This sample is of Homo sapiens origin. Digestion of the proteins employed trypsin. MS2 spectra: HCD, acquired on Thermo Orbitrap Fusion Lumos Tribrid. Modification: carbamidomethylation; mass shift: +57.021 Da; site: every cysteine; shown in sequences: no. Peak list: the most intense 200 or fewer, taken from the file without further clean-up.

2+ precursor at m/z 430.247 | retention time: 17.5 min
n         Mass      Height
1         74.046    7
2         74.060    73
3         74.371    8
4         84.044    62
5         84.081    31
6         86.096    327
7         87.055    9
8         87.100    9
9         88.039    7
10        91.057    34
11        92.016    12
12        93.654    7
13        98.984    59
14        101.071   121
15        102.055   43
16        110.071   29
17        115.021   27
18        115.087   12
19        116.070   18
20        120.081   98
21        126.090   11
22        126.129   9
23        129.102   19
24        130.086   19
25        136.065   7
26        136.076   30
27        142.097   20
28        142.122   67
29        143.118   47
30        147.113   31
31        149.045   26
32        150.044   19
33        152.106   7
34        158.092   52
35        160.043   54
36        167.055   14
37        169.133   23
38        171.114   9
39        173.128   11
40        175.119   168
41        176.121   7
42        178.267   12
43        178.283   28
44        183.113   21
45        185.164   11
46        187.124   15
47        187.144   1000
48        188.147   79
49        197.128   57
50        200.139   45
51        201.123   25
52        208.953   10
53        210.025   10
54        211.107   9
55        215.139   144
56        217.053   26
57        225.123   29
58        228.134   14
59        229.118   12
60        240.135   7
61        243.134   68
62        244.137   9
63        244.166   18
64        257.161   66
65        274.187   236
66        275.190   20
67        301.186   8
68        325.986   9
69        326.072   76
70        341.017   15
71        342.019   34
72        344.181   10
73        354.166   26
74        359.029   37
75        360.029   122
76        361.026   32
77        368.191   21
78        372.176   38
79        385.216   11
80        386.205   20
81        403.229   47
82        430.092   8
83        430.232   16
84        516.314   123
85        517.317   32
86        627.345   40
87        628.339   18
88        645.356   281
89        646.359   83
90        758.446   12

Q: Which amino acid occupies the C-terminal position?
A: It is arginine (R).

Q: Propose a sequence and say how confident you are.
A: TIELEVR, probability 99%

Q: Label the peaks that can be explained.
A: 74.06 -> a1; 84.04 -> immonium E-H2O; 86.10 -> immonium L/I; 87.10 -> immonium L/I M+1; 102.06 -> immonium E; 158.09 -> y1-NH3; 175.12 -> y1; 176.12 -> y1 M+1; 187.14 -> a2; 188.15 -> a2 M+1; 197.13 -> b2-H2O; 201.12 -> int EV-CO; 211.11 -> int EV-H2O; 215.14 -> b2; 225.12 -> int IE-H2O; 229.12 -> int EV; 243.13 -> int IE; 244.14 -> int IE M+1; 257.16 -> y2-NH3; 274.19 -> y2; 275.19 -> y2 M+1; 344.18 -> b3; 354.17 -> int ELE-H2O; 372.18 -> int ELE; 385.22 -> y3-H2O; 386.21 -> y3-NH3; 403.23 -> y3; 516.31 -> y4; 517.32 -> y4 M+1; 627.35 -> y5-H2O; 645.36 -> y5; 646.36 -> y5 M+1; 758.45 -> y6

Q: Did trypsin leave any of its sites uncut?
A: There are none.

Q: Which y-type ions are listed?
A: y1, y2, y3, y4, y5 and y6.